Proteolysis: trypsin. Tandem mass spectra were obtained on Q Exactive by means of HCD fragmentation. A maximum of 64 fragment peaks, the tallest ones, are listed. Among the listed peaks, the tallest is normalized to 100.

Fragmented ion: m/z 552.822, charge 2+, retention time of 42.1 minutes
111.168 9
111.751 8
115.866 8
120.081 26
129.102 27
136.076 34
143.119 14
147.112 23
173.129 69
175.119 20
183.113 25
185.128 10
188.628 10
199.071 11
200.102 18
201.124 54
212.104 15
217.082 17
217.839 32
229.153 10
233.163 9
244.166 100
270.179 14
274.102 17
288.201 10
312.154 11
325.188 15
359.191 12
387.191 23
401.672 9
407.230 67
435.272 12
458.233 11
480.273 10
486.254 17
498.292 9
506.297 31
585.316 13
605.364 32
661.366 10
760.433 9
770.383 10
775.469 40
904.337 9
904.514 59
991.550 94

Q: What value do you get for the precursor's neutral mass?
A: It comes to 1103.629 Da, via (m/z − 1.00728) × 2.

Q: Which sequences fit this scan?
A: ISEGLVVYPK [near certain]

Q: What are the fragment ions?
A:
- 147.112: y1
- 244.166: y2
- 407.230: y3
- 506.297: y4
- 605.364: y5
- 775.469: y7
- 904.514: y8
- 991.550: y9
- 201.124: b2
- 387.191: b4
- 129.102: y1-H2O
- 183.113: b2-H2O
- 312.154: b3-H2O
- 173.129: a2
- 359.191: a4
- 199.071: int. SE-H2O
- 217.082: int. SE
- 270.179: int. GLV
- 274.102: int. SEG
- 136.076: imm. Y